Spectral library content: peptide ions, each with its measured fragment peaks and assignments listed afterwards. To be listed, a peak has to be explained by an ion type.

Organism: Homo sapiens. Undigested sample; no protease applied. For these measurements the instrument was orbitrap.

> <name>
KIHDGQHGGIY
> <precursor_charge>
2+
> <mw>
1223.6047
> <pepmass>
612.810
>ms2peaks
86.096, 264 L/I immonium
101.108, 27 a1
110.071, 236 H immonium
136.076, 111 Y immonium
182.081, 124 y1
195.087, 19 int(HG)
224.176, 23 b2-H2O
225.160, 16 b2-NH3
228.133, 62 int(GGI)
242.185, 68 b2
251.149, 26 int(IH)
253.093, 57 int(HD)
295.166, 31 y2
361.234, 30 b3-H2O
365.190, 24 int(HGGI)
379.243, 69 b3
438.174, 59 int(HDGQ)
456.726, 19 b9-H2O++
457.219, 61 b9-NH3++
494.270, 22 b4
546.264, 117 y5
604.296, 15 prec-NH3++
679.346, 39 b6
731.343, 136 y7
788.407, 23 a7
816.407, 203 b7
846.365, 177 y8
873.423, 137 b8
902.457, 103 a9
930.449, 999 b9
965.427, 40 y9-H2O
983.435, 766 y9
1015.542, 698 a10
1043.549, 430 b10
1096.522, 51 y10
1224.606, 675 prec
How sure: high

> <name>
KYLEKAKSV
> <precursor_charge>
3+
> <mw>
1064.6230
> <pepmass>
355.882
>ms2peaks
84.045, 46 E-H2O immonium
84.081, 999 K-NH3 immonium
86.097, 193 L/I immonium
102.055, 63 E immonium
118.087, 59 y1
136.076, 243 Y immonium
205.118, 57 y2
258.163, 14 y5-NH3++
275.138, 69 b2-NH3
316.192, 17 y3-NH3
333.213, 35 y3
350.207, 68 prec-NH3+++
387.741, 18 y7++
388.225, 67 b3-NH3
404.251, 96 y4
422.749, 17 b7-NH3++
469.268, 56 y8++
517.272, 13 b4-NH3
532.348, 46 y5
534.293, 27 b4
643.380, 13 y6-H2O
661.388, 53 y6
733.423, 42 b6
774.469, 18 y7
How sure: high